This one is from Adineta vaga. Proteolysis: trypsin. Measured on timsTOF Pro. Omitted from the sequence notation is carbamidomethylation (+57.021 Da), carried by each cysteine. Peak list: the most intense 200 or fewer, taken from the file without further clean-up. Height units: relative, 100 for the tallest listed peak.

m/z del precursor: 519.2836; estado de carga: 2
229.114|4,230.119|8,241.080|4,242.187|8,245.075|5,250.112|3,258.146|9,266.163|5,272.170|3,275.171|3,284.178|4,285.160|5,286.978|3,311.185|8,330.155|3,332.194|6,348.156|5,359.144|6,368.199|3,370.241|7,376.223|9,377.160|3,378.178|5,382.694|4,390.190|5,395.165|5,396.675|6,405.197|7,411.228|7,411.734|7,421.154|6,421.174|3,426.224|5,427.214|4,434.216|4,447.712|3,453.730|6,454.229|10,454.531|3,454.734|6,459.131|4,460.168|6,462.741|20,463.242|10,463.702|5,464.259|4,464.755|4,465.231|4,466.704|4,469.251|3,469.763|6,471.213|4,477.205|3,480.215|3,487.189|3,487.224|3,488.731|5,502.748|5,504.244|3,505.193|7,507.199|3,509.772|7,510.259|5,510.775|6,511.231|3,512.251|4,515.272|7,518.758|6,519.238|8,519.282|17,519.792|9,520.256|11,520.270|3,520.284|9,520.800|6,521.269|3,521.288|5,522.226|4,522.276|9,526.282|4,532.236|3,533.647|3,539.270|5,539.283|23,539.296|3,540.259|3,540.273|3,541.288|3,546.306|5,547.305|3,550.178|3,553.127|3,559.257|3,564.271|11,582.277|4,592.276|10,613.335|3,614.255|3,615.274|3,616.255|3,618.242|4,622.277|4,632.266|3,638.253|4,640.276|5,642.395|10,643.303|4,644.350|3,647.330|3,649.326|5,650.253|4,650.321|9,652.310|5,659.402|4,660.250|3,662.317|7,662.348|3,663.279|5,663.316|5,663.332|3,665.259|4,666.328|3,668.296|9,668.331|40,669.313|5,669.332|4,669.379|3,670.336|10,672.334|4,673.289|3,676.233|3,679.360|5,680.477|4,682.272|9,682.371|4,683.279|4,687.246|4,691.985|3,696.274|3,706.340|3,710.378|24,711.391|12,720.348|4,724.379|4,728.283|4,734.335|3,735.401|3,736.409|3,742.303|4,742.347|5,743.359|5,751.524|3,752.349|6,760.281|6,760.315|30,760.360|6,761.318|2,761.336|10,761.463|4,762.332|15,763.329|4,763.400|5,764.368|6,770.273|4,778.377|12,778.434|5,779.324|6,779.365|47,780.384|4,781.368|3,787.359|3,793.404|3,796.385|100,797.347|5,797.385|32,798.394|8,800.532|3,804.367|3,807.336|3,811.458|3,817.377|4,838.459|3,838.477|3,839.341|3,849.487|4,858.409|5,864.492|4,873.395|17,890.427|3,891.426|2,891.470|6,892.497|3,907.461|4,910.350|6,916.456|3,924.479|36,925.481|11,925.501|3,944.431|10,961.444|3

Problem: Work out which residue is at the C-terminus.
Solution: Lysine, symbol K.

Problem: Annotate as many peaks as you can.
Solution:
- b2, 242.187
- y2-NH3, 258.146
- y2, 275.171
- b3, 370.241
- y3, 376.223
- y6-NH3^2, 390.190
- int(QEY), 421.174
- y7-H2O^2, 453.730
- y7-NH3^2, 454.229
- y7-NH3^2+i, 454.734
- y7^2, 462.741
- y7^2+i, 463.242
- p^2, 519.282
- y4-H2O, 521.269
- y4, 539.283
- b5-H2O, 644.350
- y5-H2O, 650.321
- b5, 662.348
- y5, 668.331
- y5+i, 669.332
- a6, 735.401
- b6, 763.400
- y6-H2O, 778.377
- y6-NH3, 779.365
- y6, 796.385
- y6+i, 797.385
- y6+2i, 798.394
- b7, 891.470
- y7-NH3, 907.461
- y7, 924.479
- y7+i, 925.481

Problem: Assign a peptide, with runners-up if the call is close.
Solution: LKQEYTQK (0.99)